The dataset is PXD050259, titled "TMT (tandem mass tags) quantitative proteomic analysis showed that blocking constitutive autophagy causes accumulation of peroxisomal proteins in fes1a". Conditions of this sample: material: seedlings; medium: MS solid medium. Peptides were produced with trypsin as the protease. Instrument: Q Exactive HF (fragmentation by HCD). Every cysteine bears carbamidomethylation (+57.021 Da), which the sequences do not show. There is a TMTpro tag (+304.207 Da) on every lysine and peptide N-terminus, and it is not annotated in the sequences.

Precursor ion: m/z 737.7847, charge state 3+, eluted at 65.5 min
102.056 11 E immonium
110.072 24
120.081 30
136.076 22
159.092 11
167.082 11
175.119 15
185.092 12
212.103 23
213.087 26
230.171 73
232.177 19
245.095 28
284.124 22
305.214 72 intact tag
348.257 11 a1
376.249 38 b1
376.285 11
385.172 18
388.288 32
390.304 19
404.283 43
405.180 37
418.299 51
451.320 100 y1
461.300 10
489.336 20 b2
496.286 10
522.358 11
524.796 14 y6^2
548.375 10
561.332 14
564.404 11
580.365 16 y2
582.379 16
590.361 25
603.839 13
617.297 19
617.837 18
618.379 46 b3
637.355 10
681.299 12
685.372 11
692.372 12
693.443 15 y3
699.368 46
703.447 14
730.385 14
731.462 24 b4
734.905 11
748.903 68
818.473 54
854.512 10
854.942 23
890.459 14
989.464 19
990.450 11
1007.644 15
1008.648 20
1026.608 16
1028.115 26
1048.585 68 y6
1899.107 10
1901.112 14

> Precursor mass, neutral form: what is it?
The neutral mass is 2210.332 Da, from (m/z − 1.00728) × 3.

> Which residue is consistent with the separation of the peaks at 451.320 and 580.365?
The gap amounts to 129.045; the matching residue is glutamate (E) at residue mass 129.043.

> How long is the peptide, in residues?
Residues: 11.

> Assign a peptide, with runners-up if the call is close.
1. ALEIKPEELEK - near certain

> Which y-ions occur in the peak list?
y1, y2, y3 and y6.

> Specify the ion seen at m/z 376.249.
For m/z 376.249, the assignment is b1: the first residue (A), charge 1+.

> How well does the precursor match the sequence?
The theoretical value, m/z 737.7854, yields a relative error of -0.9 ppm.

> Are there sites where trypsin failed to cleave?
Count: 0.